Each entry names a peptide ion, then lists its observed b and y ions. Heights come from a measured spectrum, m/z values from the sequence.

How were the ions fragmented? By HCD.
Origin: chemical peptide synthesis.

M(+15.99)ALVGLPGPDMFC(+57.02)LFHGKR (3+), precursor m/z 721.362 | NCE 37
175.119 = 8471 = y1 | 219.080 = 9379 = b2 | 332.164 = 8319 = b3 |
360.235 = 3178 = y3 | 488.254 = 1080 = b5 | 497.294 = 4013 = y4 |
598.297 = 1633 = y9++ | 644.363 = 3110 = y5 | 704.337 = 4873 = y11++ |
732.847 = 3508 = y12++ | 757.447 = 1858 = y6 | 781.374 = 9999 = y13++ |
917.477 = 4548 = y7 | 1064.546 = 4755 = y8 | 1195.586 = 2759 = y9 |
1310.613 = 956 = y10 | 1407.666 = 1185 = y11 | 1464.688 = 1537 = y12 |
1561.740 = 1925 = y13

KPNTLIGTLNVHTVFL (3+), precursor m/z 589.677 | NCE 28
132.102 = 9999 = y1 | 226.155 = 388 = b2 | 279.170 = 6782 = y2 |
334.211 = 233 = b6++ | 413.245 = 438 = b8++ | 441.246 = 268 = b4 |
471.774 = 314 = y8++ | 554.330 = 2490 = b5 | 616.345 = 495 = y5 |
644.872 = 1632 = b12++ | 667.414 = 1660 = b6 | 695.396 = 6284 = b13++ |
714.417 = 256 = y13++ | 715.414 = 541 = y6 | 724.435 = 1306 = b7 |
744.930 = 8398 = b14++ | 818.464 = 9418 = b15++ | 825.483 = 2231 = b8 |
829.457 = 1794 = y7 | 938.567 = 406 = b9 | 942.541 = 408 = y8 |
1052.610 = 268 = b10 | 1100.610 = 332 = y10 | 1151.678 = 424 = b11

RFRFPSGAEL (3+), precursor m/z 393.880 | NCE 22
132.102 = 1494 = y1 | 261.145 = 22 = y2 | 396.219 = 32 = b6++ |
424.730 = 388 = b7++ | 460.248 = 3134 = b8++ | 524.770 = 9999 = b9++